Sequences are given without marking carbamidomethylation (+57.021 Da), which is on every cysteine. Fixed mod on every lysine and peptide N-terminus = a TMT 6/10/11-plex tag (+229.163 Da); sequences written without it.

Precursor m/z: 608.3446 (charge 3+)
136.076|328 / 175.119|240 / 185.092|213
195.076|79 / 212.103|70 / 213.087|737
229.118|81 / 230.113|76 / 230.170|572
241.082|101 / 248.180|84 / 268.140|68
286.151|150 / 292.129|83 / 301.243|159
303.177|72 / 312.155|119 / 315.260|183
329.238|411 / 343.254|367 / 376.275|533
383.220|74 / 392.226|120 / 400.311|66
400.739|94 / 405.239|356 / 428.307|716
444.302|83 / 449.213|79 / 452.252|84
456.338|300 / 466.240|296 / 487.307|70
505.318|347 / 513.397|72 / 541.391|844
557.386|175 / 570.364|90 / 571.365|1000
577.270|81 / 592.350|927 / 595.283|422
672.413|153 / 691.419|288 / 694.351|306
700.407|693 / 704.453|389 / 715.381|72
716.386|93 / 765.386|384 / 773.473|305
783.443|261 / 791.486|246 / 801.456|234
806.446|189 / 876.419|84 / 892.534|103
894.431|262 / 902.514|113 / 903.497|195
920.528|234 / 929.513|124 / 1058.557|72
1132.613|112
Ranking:
#1 VVIYSEPDVSEK	very strong
PTMs: only the fixed ones | Molecular formula: C77[13C]8H137N15[15N]2O26 | Calculated monoisotopic mass: 1822.0130 Da | Precursor mass error: -0.6 ppm | Matched intensity: 53% | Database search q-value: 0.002 | Protein: Beta/gamma crystallin domain-containing protein 1 (CRYBG1, Q9Y4K1) | Taxon: Homo sapiens | Precursor neutral mass: 1822.012 Da
Ions assigned: 136.076 immonium Y, 185.092 internal PD-CO, 213.087 internal PD, 230.170 whole tag, 301.243 a1, 312.155 internal PDV, 329.238 b1, 376.275 y1, 400.311 a2, 428.307 b2, 452.252 y6++, 487.307 y2-H2O, 505.318 y2, 513.397 a3, 541.391 b3, 592.350 y3, 691.419 y4, 704.453 b4, 773.473 b5-H2O, 791.486 b5, 806.446 y5, 892.534 a6, 902.514 b6-H2O, 903.497 y6, 920.528 b6, 1132.613 b8
Probably co-isolated: ILDETQEAVEYQR (3+, m/z 608.32): 175.119 y1, 303.177 y2, 456.338 b2, 466.240 y3, 571.365 b3, 595.283 y4, 694.351 y5, 700.407 b4, 765.386 y6, 801.456 b5, 894.431 y7, 929.513 b6, 1058.557 b7

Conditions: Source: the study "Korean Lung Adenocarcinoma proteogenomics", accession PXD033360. Sample origin: Homo sapiens. Sample details: material: lung tissue; clinical group: never-smoker lung adenocarcinoma without EGFR or ALK alteration; extract: tryptic peptides, high-pH reversed-phase fraction, global proteome; fraction: 15. Peptides were generated by digestion with trypsin. MS/MS on Q Exactive, fragmentation by HCD.